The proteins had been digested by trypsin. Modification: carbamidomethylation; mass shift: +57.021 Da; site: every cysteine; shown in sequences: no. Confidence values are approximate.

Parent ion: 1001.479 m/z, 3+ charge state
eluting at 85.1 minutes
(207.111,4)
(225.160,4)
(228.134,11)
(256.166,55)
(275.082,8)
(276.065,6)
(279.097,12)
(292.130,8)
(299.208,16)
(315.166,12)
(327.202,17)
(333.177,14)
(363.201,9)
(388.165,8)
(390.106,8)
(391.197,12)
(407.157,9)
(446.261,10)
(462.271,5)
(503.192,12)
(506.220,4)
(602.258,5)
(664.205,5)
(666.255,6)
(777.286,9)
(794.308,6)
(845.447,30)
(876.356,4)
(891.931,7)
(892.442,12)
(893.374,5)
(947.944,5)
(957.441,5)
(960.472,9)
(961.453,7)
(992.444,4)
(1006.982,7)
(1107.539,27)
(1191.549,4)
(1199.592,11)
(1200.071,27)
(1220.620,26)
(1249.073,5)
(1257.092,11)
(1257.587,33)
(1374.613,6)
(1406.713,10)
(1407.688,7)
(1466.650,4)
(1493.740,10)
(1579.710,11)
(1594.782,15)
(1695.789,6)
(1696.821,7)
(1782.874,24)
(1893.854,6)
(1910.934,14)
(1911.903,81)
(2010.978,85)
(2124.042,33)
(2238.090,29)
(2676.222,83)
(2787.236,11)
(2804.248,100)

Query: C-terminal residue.
It is lysine (K).

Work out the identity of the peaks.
{"228.13": "NL internal", "256.17": "b3", "275.08": "CN internal", "276.07": "DC internal", "279.10": "YD internal", "292.13": "GAY internal", "299.21": "a4", "315.17": "y3-H2O", "327.20": "b4", "333.18": "y3", "388.17": "CNL internal", "390.11": "DCN internal", "391.20": "VGAY internal", "407.16": "GAYD internal", "446.26": "y4", "503.19": "DCNL internal", "845.45": "y7", "891.93": "y15^2", "947.94": "y16-NH3^2", "960.47": "y8", "992.44": "b9", "1107.54": "y9", "1220.62": "y10", "1257.09": "y21^2", "1406.71": "y11", "1493.74": "y12", "1579.71": "b15-NH3", "1594.78": "y13", "1782.87": "y15", "1911.90": "y16", "2010.98": "y17", "2124.04": "y18", "2238.09": "y19", "2676.22": "y22", "2787.24": "y24-NH3", "2804.25": "y24"}

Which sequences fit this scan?
VVGAYDCNLVESTTSWLFDRNEIEGK - high, 99%

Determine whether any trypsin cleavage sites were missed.
Count: 1. Location: after R20.

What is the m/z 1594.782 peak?
m/z 1594.782 is due to y13, that is, the last 13 residues (TSWLFDRNEIEGK), charge 1+.

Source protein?
Curved DNA-binding protein (SMACR_01860, A0A8S8ZYR5), residues 198 to 223.